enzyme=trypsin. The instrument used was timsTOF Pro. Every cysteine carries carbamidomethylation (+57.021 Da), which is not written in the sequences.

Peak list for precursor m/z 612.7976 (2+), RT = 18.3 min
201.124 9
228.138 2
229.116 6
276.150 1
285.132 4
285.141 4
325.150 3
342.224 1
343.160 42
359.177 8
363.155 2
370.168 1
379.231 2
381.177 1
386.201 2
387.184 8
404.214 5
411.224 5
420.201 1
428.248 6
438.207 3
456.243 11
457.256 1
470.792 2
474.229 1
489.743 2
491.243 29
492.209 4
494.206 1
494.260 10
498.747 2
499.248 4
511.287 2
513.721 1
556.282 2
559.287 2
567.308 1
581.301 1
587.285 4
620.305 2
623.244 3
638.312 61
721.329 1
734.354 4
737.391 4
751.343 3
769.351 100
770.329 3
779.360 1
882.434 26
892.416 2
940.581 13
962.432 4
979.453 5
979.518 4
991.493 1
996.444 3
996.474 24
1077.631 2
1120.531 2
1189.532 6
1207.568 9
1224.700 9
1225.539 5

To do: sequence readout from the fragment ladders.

A neutral mass of 1223.581 Da follows from the precursor at m/z 612.7976 with charge 2+.

Reading the y ions from the C-terminus, with water plus a proton (19.018) as the start:
y2 276.150: +257.132 = possibly A + W, or E + K, or R + T
y3 404.214: +128.064 = Q
y4 491.243: +87.029 = S
y5 638.312: +147.069 = F
y6 769.351: +131.039 = M
y7 882.434: +113.083 = L/I
y8 996.474: +114.040 = N
From the last y ion to the intact peptide (MH+): 228.11 = possibly D + L/I, or E + V

The b series is read from the N-terminus and starts from a proton (1.007):
b2 229.116: +228.109 = possibly D + L/I, or E + V, or M + P
b3 343.160: +114.044 = N
b4 456.243: +113.083 = L/I
b5 587.285: +131.042 = M
b6 734.354: +147.069 = F

Sequence with mass gaps: [gap 228.109]NLMFSQ[gap 257.132]. I and L are not distinguished.

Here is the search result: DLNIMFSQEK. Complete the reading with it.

Gap 228.109 -> DL (228.111)
Gap 257.132 -> EK (257.138)
The whole peptide comes to 1223.586 Da, against 1223.581 measured.

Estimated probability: 99%
Assigned peaks: a_2 (201.124), b_2 (229.116), y_2 (276.150), b_3-H2O (325.150), b_3 (343.160), y_3-H2O (386.201), y_3-NH3 (387.184), y_3 (404.214), a_4 (428.248), b_4 (456.243), y_8-H2O²⁺ (489.743), y_4 (491.243), internal FSQE (492.209), internal MFSQ (494.206), y_8²⁺ (498.747), a_5 (559.287), b_5 (587.285), y_5-H2O (620.305), y_5 (638.312), b_6 (734.354), y_6-H2O (751.343), y_6 (769.351), y_7 (882.434), y_8-NH3 (979.453), y_8 (996.474)